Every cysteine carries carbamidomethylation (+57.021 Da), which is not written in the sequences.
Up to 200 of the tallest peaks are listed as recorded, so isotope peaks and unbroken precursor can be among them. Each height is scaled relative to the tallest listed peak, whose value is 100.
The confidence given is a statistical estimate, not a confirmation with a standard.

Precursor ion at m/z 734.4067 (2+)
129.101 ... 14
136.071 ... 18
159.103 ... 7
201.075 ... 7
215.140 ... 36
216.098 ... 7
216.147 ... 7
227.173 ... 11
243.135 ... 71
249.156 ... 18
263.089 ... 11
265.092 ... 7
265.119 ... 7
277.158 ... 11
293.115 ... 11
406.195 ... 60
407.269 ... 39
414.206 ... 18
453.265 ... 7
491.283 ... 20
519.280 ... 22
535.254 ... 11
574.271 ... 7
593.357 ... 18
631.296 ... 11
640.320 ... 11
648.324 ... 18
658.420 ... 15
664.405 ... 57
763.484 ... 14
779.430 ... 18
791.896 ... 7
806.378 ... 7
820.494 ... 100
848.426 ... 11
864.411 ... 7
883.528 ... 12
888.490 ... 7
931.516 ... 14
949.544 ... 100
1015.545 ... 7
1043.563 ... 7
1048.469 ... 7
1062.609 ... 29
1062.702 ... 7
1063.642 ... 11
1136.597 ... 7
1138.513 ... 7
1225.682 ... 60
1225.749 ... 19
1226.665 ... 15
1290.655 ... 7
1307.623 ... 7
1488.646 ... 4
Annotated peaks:
  407.269 y3
  593.357 y5
  664.405 y6
  763.484 y7
  820.494 y8
  949.544 y9
  1062.609 y10
  1225.682 y11
  243.135 b2
  406.195 b3
  519.280 b4
  648.324 b5
  129.101 y1-H2O
  931.516 y9-H2O
  215.140 a2
  491.283 a4
  265.119 internal EY-CO
  277.158 internal YL
  293.115 internal EY
Assignment: LEYLEGVASVFLK
Match confidence: high
Chemical formula: C70H110N14O20
Monoisotopic mass: 1466.8021 Da
Precursor error: -2.2 ppm
Share of listed intensity explained: 67%
Cleavages seen: 8 of 12
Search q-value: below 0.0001
Stretches of unproven order: L1-E2, S9-V10, F11-K13

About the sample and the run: The sample derives from Sus scrofa domesticus. The sample: material: spermatozoa. The protein sample was treated with trypsin for digestion. Run on TripleTOF 5600.